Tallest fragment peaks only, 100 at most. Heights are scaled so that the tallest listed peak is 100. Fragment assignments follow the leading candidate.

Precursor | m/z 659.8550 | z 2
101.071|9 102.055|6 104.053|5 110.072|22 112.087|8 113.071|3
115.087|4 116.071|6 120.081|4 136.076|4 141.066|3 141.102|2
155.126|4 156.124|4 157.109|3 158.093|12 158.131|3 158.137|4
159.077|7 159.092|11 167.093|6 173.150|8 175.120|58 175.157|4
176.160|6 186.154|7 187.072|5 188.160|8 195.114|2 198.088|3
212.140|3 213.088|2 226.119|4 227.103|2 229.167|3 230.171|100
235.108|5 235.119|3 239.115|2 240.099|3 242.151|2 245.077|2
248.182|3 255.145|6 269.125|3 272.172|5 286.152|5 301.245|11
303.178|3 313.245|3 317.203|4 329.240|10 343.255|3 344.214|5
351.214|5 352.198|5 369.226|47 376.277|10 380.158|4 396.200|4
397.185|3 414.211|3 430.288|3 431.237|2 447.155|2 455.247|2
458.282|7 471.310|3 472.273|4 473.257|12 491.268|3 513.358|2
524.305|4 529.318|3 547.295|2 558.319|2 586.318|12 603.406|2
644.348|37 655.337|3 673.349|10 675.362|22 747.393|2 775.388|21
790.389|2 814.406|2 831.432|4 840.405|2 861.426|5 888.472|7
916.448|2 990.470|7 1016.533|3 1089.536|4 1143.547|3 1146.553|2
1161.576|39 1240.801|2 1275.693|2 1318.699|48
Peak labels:
y1	175.120
y2	303.178
y3	431.237
y5	675.362
y6	790.389
y7	861.426
y8	990.470
b1	329.240
b2	458.282
b3	529.318
b4	644.348
b5	775.388
b6	888.472
b7	1016.533
y1-H2O	157.109
y1-NH3	158.093
y2-NH3	286.152
y3-NH3	414.211
a1	301.245
a2	430.288
a5	747.393
p	1318.699
int(EADM)	447.155
imm(Q)	101.071
imm(E)	102.055
imm(M)	104.053
imm(R-NH3)	112.087
cleaved tag	230.171
Likeliest peptide: [TMT6plex]-VEADMIQQR, 99%
Mods: a TMT 6/10/11-plex tag on the N-terminus | Monoisotopic mass: 1317.6914 Da | Error: +3.1 ppm | Share of listed intensity explained: 51% | Protein: Small ribosomal subunit protein uS5m (MRPS5, P82675) | Taxon: Homo sapiens | Residues the ladder does not order: none

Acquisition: The sample was taken from Homo sapiens. Experimental condition: strain: iPSC line with NKX2-1 GFP and SFTPC tdTomato reporters; material: iPSC-derived alveolar epithelial type 2 cells; genotype: doxycycline-inducible KRAS G12D in AAVS1; extract: whole proteome; tmt mix: doxycycline vs vehicle. The proteins underwent trypsin digestion. Mass spectrometer: Q Exactive HF-X. The peak lists were processed by MaxQuant, which moves fragments of known charge to their 1+ m/z.